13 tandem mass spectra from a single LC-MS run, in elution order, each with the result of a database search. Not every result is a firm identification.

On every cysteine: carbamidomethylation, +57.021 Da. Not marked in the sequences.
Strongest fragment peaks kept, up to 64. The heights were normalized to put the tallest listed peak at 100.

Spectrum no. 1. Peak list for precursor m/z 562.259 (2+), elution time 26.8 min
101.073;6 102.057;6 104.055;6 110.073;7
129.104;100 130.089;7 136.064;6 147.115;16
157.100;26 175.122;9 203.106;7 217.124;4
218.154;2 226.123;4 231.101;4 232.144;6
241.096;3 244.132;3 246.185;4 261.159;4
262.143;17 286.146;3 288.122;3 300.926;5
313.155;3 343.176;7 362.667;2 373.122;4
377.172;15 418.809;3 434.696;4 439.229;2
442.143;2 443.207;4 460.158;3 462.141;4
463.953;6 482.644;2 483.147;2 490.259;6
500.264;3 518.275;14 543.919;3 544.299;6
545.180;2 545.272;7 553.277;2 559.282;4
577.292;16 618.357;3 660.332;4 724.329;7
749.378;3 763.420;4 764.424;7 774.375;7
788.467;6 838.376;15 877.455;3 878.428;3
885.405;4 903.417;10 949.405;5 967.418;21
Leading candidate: GVENM(ox)SIDDK
Estimated probability: 0.99
Lower-ranked matches: none found
Modifications: oxidation on M5 | Observed mass: 1122.503 Da
Peaks accounted for: 129.104 (a2) | 157.100 (b2) | 967.418 (y8) | 262.143 (y2) | 147.115 (y1) | 577.292 (y5) | 377.172 (y3) | 838.376 (y7) | 903.417 (y8-64) | 724.329 (y6) | 774.375 (y7-64) | 130.089 (y1-17) | 102.057 (imm E) | 490.259 (y4) | 104.055 (imm M) | 949.405 (y8-18) | 660.332 (y6-64) | 559.282 (y5-18) | 244.132 (y2-18) | 286.146 (b3) | 362.667 (y6^2)

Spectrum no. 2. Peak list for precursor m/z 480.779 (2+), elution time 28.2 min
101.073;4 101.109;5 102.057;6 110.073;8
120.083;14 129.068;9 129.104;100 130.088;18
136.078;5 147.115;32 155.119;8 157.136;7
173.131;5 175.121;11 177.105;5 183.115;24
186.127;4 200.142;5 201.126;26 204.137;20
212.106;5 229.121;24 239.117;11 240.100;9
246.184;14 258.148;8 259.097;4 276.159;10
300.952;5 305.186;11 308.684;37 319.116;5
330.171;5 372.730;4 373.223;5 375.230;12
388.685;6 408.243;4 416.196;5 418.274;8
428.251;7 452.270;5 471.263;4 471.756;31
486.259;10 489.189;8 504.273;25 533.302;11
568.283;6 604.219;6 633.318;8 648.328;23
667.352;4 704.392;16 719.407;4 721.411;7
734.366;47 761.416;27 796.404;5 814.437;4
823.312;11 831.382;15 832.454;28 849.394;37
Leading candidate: KAKEIDEK
Estimated probability: 0.95
Lower-ranked matches: none found
Modifications: none | Observed mass: 959.543 Da
Peaks accounted for: 129.104 (y1-18) | 147.115 (y1) | 832.454 (y7) | 761.416 (y6) | 504.273 (y4) | 183.115 (b2-17) | 130.088 (y1-17) | 276.159 (y2) | 486.259 (y4-18) | 633.318 (y5) | 258.148 (y2-18) | 102.057 (imm E) | 101.109 (a1) | 200.142 (b2) | 814.437 (b7)
Likely interfering peptide: LDTEEEVK/2 at m/z 481.74, with 229.121 (b2) | 246.184 (y2) | 330.171 (b3) | 375.230 (y3) | 734.366 (y6) | 849.394 (y7)

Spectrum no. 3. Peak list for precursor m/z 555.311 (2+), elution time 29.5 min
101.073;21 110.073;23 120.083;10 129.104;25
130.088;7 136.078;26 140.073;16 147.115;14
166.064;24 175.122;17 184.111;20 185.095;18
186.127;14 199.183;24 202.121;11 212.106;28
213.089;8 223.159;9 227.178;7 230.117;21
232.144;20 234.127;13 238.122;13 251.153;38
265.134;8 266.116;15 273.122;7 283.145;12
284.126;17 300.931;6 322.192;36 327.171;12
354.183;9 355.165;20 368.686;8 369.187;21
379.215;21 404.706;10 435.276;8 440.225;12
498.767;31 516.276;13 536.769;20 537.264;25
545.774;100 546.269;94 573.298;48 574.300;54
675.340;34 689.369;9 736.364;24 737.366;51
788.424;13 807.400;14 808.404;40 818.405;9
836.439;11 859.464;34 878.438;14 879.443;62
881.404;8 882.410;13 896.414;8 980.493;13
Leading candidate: HAIHSFNKR
Estimated probability: 0.15
Lower-ranked matches: HIAHSFNKR - 0.15
These differ by one swap of neighbours.
Observed mass: 1108.607 Da
Peaks accounted for, taking the likeliest candidate: 322.192 (b3) | 675.340 (b6-18) | 110.073 (imm H) | 175.122 (y1) | 807.400 (b7) | 788.424 (y6) | 120.083 (imm F)
Likely interfering peptide: QTAAYGHFGR/2 at m/z 554.28, with 230.117 (b2) | 232.144 (y2) | 379.215 (y3) | 516.276 (y4) | 573.298 (y5) | 736.364 (y6) | 878.438 (y8)

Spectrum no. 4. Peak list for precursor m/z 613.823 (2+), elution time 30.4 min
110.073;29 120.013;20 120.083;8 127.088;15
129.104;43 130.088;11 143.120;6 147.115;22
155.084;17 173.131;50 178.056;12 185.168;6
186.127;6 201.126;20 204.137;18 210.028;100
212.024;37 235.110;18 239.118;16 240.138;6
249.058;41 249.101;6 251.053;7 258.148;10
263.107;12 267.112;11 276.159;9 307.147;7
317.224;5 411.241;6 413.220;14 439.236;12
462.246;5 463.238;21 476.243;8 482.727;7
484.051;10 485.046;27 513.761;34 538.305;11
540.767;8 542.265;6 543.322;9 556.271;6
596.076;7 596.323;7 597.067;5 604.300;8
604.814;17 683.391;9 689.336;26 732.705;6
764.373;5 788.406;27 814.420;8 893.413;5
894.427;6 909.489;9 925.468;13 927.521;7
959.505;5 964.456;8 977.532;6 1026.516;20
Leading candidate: SITHVFEHEK
Estimated probability: 0.99
Lower-ranked matches: none found
Modifications: none | Observed mass: 1225.631 Da
Peaks accounted for: 173.131 (a2) | 129.104 (y1-18) | 513.761 (y8^2) | 110.073 (imm H) | 788.406 (y6) | 689.336 (y5) | 147.115 (y1) | 463.238 (y7^2) | 201.126 (b2) | 1026.516 (y8) | 604.814 (p-18^2) | 239.118 (int TH) | 413.220 (y3) | 925.468 (y7) | 439.236 (b4) | 130.088 (y1-17) | 267.112 (int EH) | 538.305 (b5) | 258.148 (y2-18) | 276.159 (y2) | 476.243 (b8^2) | 540.767 (b9^2) | 814.420 (b7) | 120.083 (imm F) | 249.101 (int EH-18) | 411.241 (a4) | 542.265 (y4)

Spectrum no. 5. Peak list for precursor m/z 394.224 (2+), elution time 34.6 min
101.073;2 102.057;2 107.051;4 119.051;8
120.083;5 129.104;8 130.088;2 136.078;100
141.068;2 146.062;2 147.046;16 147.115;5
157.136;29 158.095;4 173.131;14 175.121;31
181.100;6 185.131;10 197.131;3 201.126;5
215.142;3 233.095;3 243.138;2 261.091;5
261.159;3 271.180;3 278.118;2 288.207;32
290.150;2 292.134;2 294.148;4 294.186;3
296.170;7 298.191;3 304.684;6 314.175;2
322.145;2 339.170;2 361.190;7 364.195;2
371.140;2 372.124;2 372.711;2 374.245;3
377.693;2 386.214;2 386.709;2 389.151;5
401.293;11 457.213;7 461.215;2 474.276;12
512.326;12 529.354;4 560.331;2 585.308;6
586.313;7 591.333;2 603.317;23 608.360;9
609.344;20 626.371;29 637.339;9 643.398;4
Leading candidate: ALELADR
Estimated probability: 0.85
Lower-ranked matches: none found
Modifications: none | Observed mass: 786.433 Da
Peaks accounted for: 175.121 (y1) | 157.136 (a2) | 603.317 (y5) | 474.276 (y4) | 185.131 (b2) | 361.190 (y3) | 585.308 (y5-18) | 158.095 (y1-17) | 102.057 (imm E) | 290.150 (y2) | 314.175 (b3)

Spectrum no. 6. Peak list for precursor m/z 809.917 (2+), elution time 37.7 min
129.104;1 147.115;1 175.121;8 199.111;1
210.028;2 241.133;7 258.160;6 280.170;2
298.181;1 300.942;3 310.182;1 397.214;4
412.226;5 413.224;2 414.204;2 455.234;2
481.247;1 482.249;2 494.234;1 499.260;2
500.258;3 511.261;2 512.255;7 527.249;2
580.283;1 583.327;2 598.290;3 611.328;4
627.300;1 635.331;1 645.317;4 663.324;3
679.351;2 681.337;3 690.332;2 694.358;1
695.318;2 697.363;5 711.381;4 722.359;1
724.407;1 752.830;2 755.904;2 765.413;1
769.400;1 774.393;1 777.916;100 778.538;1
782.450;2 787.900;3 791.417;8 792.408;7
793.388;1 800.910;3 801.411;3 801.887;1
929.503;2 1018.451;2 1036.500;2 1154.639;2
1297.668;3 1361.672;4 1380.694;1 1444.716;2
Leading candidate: TRPVEFQAPGVM(ox)DR
Estimated probability: 0.90
Lower-ranked matches: none found
Modifications: oxidation on M12 | Observed mass: 1617.819 Da
Peaks accounted for: 777.916 (p-64^2) | 175.121 (y1) | 241.133 (b2-17) | 258.160 (b2) | 1361.672 (y12) | 801.411 (p-18^2 isotope) | 681.337 (y12^2) | 1297.668 (y12-64) | 800.910 (p-18^2) | 929.503 (b8) | 583.327 (b5) | 1444.716 (b13) | 690.332 (y6) | 1036.500 (y9)

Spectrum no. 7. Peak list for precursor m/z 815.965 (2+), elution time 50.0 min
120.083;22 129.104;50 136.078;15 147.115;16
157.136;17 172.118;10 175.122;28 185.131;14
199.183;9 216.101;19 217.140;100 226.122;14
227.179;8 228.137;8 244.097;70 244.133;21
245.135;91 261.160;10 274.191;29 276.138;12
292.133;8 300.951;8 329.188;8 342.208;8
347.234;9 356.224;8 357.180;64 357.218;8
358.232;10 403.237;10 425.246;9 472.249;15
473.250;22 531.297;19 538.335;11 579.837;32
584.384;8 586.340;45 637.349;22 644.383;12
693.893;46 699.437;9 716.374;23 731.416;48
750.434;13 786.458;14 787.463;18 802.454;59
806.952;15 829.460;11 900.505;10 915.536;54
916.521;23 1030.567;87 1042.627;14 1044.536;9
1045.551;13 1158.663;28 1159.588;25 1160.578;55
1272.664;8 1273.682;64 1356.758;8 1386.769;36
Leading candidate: MILDKDLASIQEVR
Estimated probability: 0.90
Lower-ranked matches: none found
Modifications: none | Observed mass: 1629.915 Da
Peaks accounted for: 217.140 (a2) | 245.135 (b2) | 1030.567 (y9) | 1273.682 (y11) | 802.454 (y7) | 915.536 (y8) | 731.416 (y6) | 693.893 (y12^2) | 1386.769 (y12) | 579.837 (y10^2) | 274.191 (y2) | 175.122 (y1) | 1158.663 (y10) | 716.374 (b6) | 473.250 (b4) | 637.349 (y11^2) | 244.133 (int DK) | 531.297 (y4) | 157.136 (int LA-28) | 806.952 (p-18^2) | 472.249 (int LDKD) | 185.131 (int LA) | 750.434 (y13^2) | 644.383 (y5) | 829.460 (b7) | 403.237 (y3) | 900.505 (b8) | 199.183 (int IL-28) | 329.188 (int SIQ) | 342.208 (int ILD) | 227.179 (int IL) | 357.218 (int LDK)
Likely interfering peptide: NELIDEESLPNSLR/2 at m/z 814.92, with 244.097 (b2) | 357.180 (b3) | 586.340 (y5) | 786.458 (y7) | 1272.664 (y11)

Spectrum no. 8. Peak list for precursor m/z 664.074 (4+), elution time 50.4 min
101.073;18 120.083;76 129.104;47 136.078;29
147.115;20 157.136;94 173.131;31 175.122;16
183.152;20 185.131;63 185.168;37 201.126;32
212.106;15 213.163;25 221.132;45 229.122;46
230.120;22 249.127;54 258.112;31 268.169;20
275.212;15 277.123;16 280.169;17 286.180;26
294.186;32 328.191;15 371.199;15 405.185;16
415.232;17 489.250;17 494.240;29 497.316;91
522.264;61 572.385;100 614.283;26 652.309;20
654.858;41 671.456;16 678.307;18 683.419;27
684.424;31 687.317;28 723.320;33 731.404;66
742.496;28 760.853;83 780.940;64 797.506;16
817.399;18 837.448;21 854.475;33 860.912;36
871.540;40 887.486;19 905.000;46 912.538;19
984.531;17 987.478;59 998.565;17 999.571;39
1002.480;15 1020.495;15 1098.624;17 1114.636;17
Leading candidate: MKYDNAPLSIFEQEPTHYANER
Estimated probability: 0.90
Lower-ranked matches: none found
Modifications: none | Observed mass: 2652.267 Da
Peaks accounted for: 760.853 (y12^2) | 120.083 (imm F) | 987.478 (y8) | 860.912 (y14^2) | 723.320 (b6) | 494.240 (y8^2) | 136.078 (imm Y) | 687.317 (y11^2) | 614.283 (y10-17^2) | 652.309 (y5) | 678.307 (y11-18^2) | 101.073 (imm Q) | 817.399 (y13^2) | 489.250 (y4) | 405.185 (int FEQ) | 175.122 (y1) | 1020.495 (b9) | 212.106 (b3^2) | 1002.480 (b9-18)

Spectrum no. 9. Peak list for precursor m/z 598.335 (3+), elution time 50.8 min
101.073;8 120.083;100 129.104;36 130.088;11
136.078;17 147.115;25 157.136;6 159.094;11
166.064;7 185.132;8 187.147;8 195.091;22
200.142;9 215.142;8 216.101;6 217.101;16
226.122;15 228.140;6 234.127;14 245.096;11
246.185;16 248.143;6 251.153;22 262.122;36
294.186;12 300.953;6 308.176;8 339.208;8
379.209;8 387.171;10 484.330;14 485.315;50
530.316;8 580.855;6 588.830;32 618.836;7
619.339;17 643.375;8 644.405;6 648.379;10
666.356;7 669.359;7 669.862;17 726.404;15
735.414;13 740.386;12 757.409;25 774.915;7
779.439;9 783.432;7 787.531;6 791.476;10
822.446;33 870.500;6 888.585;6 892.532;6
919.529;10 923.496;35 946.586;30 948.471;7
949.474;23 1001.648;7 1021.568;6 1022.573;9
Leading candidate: KTLWNNLTSSYPQLK
Estimated probability: 0.99
Lower-ranked matches: none found
Modifications: none | Observed mass: 1791.983 Da
Peaks accounted for: 485.315 (y4) | 129.104 (y1-18) | 923.496 (y8) | 822.446 (y7) | 147.115 (y1) | 757.409 (b6) | 136.078 (imm Y) | 735.414 (y6) | 740.386 (b6-17) | 130.088 (y1-17) | 159.094 (imm W) | 648.379 (y5) | 379.209 (b6^2) | 339.208 (int PQL) | 101.073 (imm Q) | 870.500 (b7)

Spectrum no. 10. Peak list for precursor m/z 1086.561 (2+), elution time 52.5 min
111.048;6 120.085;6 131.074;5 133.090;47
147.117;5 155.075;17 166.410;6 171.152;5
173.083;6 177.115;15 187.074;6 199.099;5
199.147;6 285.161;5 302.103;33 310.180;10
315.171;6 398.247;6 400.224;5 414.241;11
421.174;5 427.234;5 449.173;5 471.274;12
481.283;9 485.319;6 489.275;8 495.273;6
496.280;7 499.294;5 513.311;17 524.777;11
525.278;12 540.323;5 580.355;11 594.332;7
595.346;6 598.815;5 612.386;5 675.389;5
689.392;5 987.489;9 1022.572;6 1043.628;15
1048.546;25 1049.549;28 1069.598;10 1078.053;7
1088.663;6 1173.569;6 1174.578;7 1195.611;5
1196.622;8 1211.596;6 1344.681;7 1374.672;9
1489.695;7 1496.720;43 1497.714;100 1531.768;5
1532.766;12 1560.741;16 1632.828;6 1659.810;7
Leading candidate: VVSNLVADYTSGLEREEYK
Estimated probability: 0.90
Lower-ranked matches: none found
Modifications: none | Observed mass: 2171.107 Da
Peaks accounted for: 513.311 (b5) | 1560.741 (y13) | 310.180 (y2) | 987.489 (y17^2) | 1374.672 (y11) | 496.280 (b5-17) | 1489.695 (y12) | 1659.810 (y14) | 1078.053 (p-17^2) | 1211.596 (y10) | 199.147 (b2) | 612.386 (b6) | 400.224 (b4) | 171.152 (a2) | 147.117 (y1)

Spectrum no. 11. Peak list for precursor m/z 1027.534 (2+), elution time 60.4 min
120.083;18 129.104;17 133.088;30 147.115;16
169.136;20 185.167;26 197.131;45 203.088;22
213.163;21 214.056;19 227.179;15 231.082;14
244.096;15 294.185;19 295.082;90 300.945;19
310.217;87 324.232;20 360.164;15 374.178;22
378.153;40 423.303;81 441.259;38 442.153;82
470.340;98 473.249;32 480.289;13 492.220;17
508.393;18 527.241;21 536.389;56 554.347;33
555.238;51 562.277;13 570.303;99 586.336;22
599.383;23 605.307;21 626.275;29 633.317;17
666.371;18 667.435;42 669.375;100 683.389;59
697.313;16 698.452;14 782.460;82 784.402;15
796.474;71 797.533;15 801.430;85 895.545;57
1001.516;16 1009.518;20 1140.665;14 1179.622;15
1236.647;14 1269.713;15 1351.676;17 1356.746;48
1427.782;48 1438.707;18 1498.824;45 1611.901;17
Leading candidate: no peptide assigned
Observed mass: 2053.053 Da

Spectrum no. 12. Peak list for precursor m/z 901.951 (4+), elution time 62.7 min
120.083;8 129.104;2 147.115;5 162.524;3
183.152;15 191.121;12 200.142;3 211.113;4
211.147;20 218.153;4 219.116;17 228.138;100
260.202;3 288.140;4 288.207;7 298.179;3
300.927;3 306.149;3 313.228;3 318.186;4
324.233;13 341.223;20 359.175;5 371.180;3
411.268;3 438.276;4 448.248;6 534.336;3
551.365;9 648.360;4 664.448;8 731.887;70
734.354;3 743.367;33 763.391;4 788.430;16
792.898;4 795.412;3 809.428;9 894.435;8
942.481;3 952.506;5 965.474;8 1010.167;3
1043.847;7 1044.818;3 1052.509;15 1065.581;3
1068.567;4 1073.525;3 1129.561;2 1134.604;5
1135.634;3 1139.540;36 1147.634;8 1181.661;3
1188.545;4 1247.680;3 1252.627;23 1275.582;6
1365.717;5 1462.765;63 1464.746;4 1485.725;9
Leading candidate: AFSAVTSYDGAMTDKATEYAETLLTEYKESAIK
Estimated probability: 0.90
Lower-ranked matches: none found
Modifications: none | Observed mass: 3603.775 Da
Peaks accounted for: 219.116 (b2) | 191.121 (a2) | 120.083 (imm F) | 1043.847 (y28^3) | 359.175 (b4-18) | 147.115 (y1) | 1068.567 (y9) | 288.140 (b3-18) | 313.228 (y3-18) | 306.149 (b3) | 260.202 (y2) | 1010.167 (y27^3) | 1181.661 (y10) | 129.104 (y1-18) | 1129.561 (y31^3)
Likely interfering peptide: LNIPIISSAMDTVTEAK/2 at m/z 901.99, with 218.153 (y2) | 228.138 (b2) | 341.223 (b3) | 438.276 (b4) | 448.248 (y4) | 551.365 (b5) | 664.448 (b6) | 763.391 (y7) | 894.435 (y8) | 965.474 (y9) | 1052.509 (y10) | 1139.540 (y11) | 1252.627 (y12) | 1365.717 (y13) | 1462.765 (y14)

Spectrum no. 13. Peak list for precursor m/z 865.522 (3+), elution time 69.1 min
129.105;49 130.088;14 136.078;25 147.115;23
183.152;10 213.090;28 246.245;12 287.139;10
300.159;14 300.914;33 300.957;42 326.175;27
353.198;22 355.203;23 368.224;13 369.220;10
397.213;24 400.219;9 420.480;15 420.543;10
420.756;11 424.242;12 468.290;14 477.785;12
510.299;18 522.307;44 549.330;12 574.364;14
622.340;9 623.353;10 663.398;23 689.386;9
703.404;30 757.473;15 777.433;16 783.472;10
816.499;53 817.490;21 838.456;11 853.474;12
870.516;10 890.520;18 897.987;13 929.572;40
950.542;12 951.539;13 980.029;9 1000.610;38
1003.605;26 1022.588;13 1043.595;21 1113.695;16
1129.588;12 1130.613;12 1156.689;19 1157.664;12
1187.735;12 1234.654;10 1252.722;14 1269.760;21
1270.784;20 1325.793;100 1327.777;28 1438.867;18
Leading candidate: GVKYPLVTNAILPDIAILETNLVK
Estimated probability: 0.90
Lower-ranked matches: none found
Modifications: none | Observed mass: 2593.544 Da
Peaks accounted for: 1325.793 (y12) | 816.499 (y7) | 129.105 (a2) | 522.307 (b10^2) | 929.572 (y8) | 1000.610 (y9) | 703.404 (y6) | 213.090 (int PD) | 326.175 (int LPD) | 136.078 (imm Y) | 397.213 (int PDIA) | 663.398 (y12^2) | 147.115 (y1) | 1043.595 (b10) | 1269.760 (b12) | 1156.689 (b11) | 510.299 (int PDIAI) | 1438.867 (y13) | 1113.695 (y10) | 757.473 (b7) | 130.088 (y1-17) | 1252.722 (b12-17) | 574.364 (y5) | 300.159 (int DIA) | 477.785 (b9-18^2) | 420.756 (b8-18^2) | 287.139 (int TNA)

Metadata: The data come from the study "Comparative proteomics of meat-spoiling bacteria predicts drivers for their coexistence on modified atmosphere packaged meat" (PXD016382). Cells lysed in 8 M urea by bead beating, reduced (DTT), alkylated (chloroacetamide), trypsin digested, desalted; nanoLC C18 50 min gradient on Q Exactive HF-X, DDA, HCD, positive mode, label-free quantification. enzyme=trypsin. Fragmentation was carried out by HCD, with Q Exactive HF-X as the instrument.